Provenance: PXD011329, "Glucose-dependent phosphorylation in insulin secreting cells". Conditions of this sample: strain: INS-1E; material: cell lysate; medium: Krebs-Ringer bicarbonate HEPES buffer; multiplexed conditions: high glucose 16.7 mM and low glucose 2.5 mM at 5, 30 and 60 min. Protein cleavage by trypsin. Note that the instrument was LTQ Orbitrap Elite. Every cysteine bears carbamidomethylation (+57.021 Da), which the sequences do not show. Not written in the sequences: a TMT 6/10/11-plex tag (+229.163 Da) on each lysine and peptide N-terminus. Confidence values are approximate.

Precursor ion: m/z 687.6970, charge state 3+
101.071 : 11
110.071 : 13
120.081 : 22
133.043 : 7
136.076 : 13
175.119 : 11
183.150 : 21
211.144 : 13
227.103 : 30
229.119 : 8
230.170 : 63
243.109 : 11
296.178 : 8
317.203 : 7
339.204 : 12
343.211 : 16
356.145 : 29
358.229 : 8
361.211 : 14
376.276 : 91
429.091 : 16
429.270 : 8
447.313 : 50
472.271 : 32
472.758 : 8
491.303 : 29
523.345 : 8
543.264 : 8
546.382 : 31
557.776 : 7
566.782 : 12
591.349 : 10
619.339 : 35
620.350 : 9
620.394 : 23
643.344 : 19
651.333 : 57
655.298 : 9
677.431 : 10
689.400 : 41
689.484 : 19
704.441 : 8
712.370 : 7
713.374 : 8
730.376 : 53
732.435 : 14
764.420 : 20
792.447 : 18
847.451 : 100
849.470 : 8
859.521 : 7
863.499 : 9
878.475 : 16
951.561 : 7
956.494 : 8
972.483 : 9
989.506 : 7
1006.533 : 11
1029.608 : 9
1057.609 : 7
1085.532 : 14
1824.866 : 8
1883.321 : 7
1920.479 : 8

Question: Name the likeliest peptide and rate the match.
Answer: MPNASPEELADMVAK
Est. probability: 99%
Could also be: nothing close

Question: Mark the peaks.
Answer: whole tag (230.170) | internal-PEE (356.145) | b(1) (361.211) | y(1) (376.276) | y(2) (447.313) | y(3) (546.382) | b(4) (643.344) | internal-PEELAD (655.298) | b(5)-H2O (712.370) | b(5) (730.376) | y(5) (792.447)

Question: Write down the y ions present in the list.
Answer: y1, y2, y3 and y5.

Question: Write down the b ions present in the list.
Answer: b1, b4 and b5.

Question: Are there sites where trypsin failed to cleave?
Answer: None.